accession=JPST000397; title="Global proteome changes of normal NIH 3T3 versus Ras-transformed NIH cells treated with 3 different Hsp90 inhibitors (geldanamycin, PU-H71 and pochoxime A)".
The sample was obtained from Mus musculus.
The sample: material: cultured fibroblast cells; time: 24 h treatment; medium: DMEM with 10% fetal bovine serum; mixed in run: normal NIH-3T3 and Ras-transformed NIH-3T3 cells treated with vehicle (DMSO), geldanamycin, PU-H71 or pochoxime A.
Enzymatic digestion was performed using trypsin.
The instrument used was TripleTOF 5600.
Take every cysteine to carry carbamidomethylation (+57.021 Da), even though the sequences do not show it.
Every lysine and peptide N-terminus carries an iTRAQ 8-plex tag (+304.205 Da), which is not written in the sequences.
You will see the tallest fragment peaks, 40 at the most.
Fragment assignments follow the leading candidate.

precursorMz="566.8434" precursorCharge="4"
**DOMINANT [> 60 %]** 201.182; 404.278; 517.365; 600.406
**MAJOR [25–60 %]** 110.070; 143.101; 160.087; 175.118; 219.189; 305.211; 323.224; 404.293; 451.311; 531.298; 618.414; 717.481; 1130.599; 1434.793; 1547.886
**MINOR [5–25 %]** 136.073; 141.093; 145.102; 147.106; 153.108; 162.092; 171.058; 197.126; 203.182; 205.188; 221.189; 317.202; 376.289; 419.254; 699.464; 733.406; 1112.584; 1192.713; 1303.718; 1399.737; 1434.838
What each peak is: y1 +R = 175.118 | y4 +ENL = 531.298 | y7 +TQK = 1192.713 | y9 +NQ = 1434.793 | y10 +I = 1547.886 | b1 +V = 404.278 | b2 +L = 517.365 | b3 +T = 618.414 | b4 +V = 717.481 | y8-NH3 = 1303.718 | b3-H2O = 600.406 | b4-H2O = 699.464 | a1 = 376.289 | cleaved tag = 305.211
Candidate: VLTVINQTQKENLR
Confidence: high
Mods: only the fixed ones
Monoisotopic mass: 2263.3473 Da
Precursor error: -1.3 ppm
Explained intensity: 48%
Cleavages seen: 8 of 13
Species: Mus musculus
Precursor neutral mass: 2263.344 Da